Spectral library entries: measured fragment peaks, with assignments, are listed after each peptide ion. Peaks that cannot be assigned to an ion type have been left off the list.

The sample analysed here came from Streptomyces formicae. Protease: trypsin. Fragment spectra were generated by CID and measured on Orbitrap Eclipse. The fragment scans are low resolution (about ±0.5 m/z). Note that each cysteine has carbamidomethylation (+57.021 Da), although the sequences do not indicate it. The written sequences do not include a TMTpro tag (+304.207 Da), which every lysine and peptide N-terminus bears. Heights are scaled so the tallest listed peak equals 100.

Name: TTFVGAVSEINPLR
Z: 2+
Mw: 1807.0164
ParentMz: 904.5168
mz_array: [385.28, 406.25, 499.38, 507.28, 612.41, 626.41, 636.41, 654.43, 725.46, 741.49, 753.50, 810.50, 828.35, 881.53, 895.54, 927.53, 980.62, 998.57, 1055.62, 1056.56, 1067.54, 1154.66, 1155.69, 1178.58, 1196.67, 1301.76, 1309.77, 1402.80, 1403.73, 1423.76, 1503.89, 1634.00]
intensity_array: [9, 17, 6, 10, 43, 10, 9, 32, 8, 9, 53, 21, 21, 26, 24, 23, 34, 19, 100, 14, 12, 40, 7, 11, 35, 35, 27, 67, 11, 37, 15, 11]
label: ["y3", "b1", "y4", "b2", "y5", "a3", "b3-H2O", "b3", "a4", "y6", "b4", "b5", "y7", "b6", "p-H2O^2", "y8", "b7", "y9", "y10", "y10 M+1", "b8", "y11", "y11 M+1", "b9-H2O", "b9", "y12", "b10", "y13", "y13 M+1", "b11", "b12-NH3", "b13"]
Estimated probability: 0.99